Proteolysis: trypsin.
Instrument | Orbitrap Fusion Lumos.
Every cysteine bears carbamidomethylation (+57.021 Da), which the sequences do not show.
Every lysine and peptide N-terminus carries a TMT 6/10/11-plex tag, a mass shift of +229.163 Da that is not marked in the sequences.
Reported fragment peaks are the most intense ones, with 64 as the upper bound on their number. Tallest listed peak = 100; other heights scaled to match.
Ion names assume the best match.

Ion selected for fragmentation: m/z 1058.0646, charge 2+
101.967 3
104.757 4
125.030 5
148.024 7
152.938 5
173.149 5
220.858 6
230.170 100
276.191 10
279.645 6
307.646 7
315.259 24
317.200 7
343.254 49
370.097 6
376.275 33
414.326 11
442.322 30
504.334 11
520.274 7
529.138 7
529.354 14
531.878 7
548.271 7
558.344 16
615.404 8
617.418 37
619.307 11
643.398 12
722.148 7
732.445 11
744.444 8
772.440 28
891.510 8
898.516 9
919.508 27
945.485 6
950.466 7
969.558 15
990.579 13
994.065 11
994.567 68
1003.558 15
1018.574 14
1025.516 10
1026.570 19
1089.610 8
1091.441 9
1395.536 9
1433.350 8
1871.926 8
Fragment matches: y1 +K 376.275; y2 +Q 504.334; y3 +L 617.418; y4 +D 732.445; b1 +L 343.254; b2 +V 442.322; b3 +S 529.354; b4 +N 643.398; b5 +E 772.440; b6 +F 919.508; b7 +V 1018.574; b8 +A 1089.610; a1 315.259; a2 414.326; a4 615.404; a5 744.444; a6 891.510; a7 990.579; tag ion 230.170
First choice: LVSNEFVAM(+15.99)M(+15.99)DLQK
Match confidence: 99%
Other contenders: none in contention
Modifications: oxidation on M9 and oxidation on M10 | Error: -0.5 ppm | Bond coverage: 12 of 13 | Measured neutral mass: 2114.115 Da | Residues whose order the peaks leave open: none